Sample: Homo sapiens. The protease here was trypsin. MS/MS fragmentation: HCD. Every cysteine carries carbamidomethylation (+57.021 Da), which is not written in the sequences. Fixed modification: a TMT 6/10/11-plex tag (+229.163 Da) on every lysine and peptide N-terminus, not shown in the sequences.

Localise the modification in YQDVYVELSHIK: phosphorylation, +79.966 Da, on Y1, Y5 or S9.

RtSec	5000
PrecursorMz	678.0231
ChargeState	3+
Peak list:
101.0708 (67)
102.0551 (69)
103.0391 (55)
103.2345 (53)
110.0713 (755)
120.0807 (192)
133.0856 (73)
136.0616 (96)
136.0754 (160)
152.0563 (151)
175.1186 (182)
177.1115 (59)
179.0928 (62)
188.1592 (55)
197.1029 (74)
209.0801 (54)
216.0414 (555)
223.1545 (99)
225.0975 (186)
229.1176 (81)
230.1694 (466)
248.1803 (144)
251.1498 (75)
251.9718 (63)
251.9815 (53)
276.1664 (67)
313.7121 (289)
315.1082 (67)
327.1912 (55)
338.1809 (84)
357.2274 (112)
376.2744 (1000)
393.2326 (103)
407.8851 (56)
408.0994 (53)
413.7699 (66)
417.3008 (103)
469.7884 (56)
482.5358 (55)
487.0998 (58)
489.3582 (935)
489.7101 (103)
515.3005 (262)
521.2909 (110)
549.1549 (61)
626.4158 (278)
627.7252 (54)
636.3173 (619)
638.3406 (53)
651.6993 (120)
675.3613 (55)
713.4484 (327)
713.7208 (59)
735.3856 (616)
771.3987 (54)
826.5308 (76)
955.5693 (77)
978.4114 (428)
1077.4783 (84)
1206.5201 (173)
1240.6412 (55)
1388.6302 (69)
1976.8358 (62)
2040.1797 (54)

The signal assigned to b2 at 521.2909, b3 at 636.3173 and b4 at 735.3856 is compatible with Y5 and not with Y1. With the modification on Y5 there is a fit to y4 at 713.4484, b5 at 978.4114 and b7 at 1206.5201; with it on S9 there is not. The peptide is YQDVY(ph)VELSHIK, with the modification on Y5.

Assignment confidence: 0.99
Fragment assignments: 376.2744 (y1), 489.3582 (y2), 626.4158 (y3), 313.7121 (y3(2+)), 713.4484 (y4), 357.2274 (y4(2+)), 826.5308 (y5), 413.7699 (y5(2+)), 955.5693 (y6), 393.2326 (b1), 521.2909 (b2), 636.3173 (b3), 735.3856 (b4), 978.4114 (b5), 1077.4783 (b6), 1206.5201 (b7), 1388.6302 (b9-H2O), 197.1029 (internal SH-CO), 223.1545 (internal HI-CO), 225.0975 (internal SH), 229.1176 (internal VE), 251.1498 (internal HI), 338.1809 (internal LSH), 101.0708 (Imm-Q), 102.0551 (Imm-E), 110.0713 (Imm-H), 136.0754 (Imm-Y), 216.0414 (Imm-Y(ph)), 230.1694 (tag ion)